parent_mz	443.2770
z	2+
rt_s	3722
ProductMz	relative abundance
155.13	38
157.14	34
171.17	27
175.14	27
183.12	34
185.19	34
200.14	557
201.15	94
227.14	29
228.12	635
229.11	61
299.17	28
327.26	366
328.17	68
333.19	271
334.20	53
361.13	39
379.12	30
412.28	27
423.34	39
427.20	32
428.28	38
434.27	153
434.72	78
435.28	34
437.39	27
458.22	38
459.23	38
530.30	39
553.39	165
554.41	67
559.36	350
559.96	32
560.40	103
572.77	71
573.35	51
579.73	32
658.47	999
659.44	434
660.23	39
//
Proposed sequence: NIVILGTR (prob. 95%)
Formula: C39H72N12O11 | Share of listed intensity explained: 79% | Backbone bonds with an ion: 4 of 7 | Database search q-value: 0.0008 | Source protein: Uncharacterized protein (AB1Y20_004081, A0AB34J9I0) | Location: 124-131 | Species: Prymnesium parvum | Neutral mass: 884.539 Da
Annotation: 157.14 is y1-H2O, 175.14 is y1, 200.14 is a2, 228.12 is b2, 299.17 is a3, 327.26 is b3, 333.19 is y3, 412.28 is a4, 423.34 is b4-NH3, 428.28 is y4-H2O, 434.27 is precursor-H2O^2+, 553.39 is b5, 554.41 is b5 isotope, 559.36 is y5, 658.47 is y6, 659.44 is y6 isotope

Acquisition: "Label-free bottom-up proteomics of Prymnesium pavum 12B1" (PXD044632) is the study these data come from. The sample originates from Prymnesium parvum. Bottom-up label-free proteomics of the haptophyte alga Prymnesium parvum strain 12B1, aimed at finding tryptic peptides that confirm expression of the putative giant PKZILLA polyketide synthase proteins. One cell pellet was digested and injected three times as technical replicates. Experimental condition: strain: 12B1; material: lyophilized cell pellet; extract: tryptic peptides (urea/SDS lysate). Proteins were subjected to digestion with trypsin. The fragmentation method was CID, and the measurements were made on Orbitrap Fusion. MS2 resolution: low (0.5 m/z tolerance).